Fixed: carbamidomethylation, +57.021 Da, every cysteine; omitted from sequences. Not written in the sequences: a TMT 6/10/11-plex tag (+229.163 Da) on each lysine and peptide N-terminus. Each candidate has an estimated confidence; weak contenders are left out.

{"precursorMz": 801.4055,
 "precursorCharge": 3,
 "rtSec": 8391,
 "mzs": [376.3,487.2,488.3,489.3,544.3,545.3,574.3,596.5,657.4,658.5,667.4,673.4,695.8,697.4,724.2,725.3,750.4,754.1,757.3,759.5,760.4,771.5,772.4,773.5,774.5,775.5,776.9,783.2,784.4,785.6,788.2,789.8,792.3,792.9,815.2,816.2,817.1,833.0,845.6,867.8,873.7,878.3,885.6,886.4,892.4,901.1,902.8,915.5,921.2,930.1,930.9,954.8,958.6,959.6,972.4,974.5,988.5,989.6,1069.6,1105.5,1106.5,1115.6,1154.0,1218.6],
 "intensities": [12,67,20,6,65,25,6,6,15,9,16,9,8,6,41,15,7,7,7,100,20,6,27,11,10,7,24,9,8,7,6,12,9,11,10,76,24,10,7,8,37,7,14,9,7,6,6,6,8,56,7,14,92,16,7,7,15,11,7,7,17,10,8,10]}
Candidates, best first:
- AGSEVEWTEDLALDLGPQSR | 0.99
PTMs: only the fixed ones | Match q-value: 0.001 | Residues whose order the peaks leave open: A1-E4, E6-W7, T8-E9, P17-R20
Identified fragments: {"y4": 487.2, "y5": 544.3, "y6": 657.4, "y7": 772.4, "y8": 885.6, "y10": 1069.6, "b4": 574.3, "b5": 673.4, "b7": 988.5, "b9": 1218.6, "b10++": 667.4, "b11++": 724.2, "b12++": 759.5, "b13++": 816.2, "b14++": 873.7, "b15++": 930.1, "b16++": 958.6, "b12-H2O++": 750.4, "b19-H2O++": 1105.5, "y4 M+1": 488.3, "y5 M+1": 545.3, "y7 M+1": 773.5, "y8 M+1": 886.4, "b7 M+1": 989.6}

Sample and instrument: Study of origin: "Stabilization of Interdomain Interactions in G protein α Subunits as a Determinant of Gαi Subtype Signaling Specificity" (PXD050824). The sample under study is from Homo sapiens. The peptides come from proteins digested with trypsin. The instrument was Orbitrap Fusion, and the fragmentation method was CID. Fragment tolerance: 0.5 m/z.